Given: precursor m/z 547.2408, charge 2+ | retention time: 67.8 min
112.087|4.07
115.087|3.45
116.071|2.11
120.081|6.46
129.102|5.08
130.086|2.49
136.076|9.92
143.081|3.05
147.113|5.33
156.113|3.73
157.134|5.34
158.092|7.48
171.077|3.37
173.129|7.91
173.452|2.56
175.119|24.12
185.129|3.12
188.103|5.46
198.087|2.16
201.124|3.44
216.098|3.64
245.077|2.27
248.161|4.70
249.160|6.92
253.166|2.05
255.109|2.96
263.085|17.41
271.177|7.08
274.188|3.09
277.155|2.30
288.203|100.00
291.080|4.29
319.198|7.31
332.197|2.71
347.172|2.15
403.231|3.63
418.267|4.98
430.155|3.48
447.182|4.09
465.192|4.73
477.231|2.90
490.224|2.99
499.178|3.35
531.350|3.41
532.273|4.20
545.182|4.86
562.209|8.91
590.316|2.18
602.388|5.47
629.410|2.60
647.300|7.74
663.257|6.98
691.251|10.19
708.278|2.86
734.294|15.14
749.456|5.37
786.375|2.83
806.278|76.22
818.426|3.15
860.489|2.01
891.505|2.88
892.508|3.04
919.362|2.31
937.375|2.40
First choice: C[Pyro-carbamidomethyl]FRDEDLR (more likely than not, 75%)
Identified fragments: 112.087 [R-NH3 immonium]; 120.081 [F immonium]; 158.092 [y(1)-NH3]; 175.119 [y(1)]; 245.077 [int DE]; 263.085 [a(2)]; 271.177 [y(2)-NH3]; 288.203 [y(2)]; 291.080 [b(2)]; 403.231 [y(3)]; 430.155 [b(3)-NH3]; 447.182 [b(3)]; 532.273 [y(4)]; 545.182 [b(4)-NH3]; 562.209 [b(4)]; 647.300 [y(5)]; 663.257 [a(5)]; 691.251 [b(5)]; 786.375 [y(6)-NH3]; 806.278 [b(6)]; 919.362 [b(7)]

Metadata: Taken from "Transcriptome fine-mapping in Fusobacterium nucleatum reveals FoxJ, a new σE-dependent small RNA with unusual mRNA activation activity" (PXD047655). Origin (species): Fusobacterium nucleatum subsp. nucleatum ATCC 23726. Recorded for this sample: strain: ATCC 23726; material: cells; genome: NZ_CP028109.1. Peptides were produced with trypsin as the protease. Run on Orbitrap Fusion, fragmented with HCD.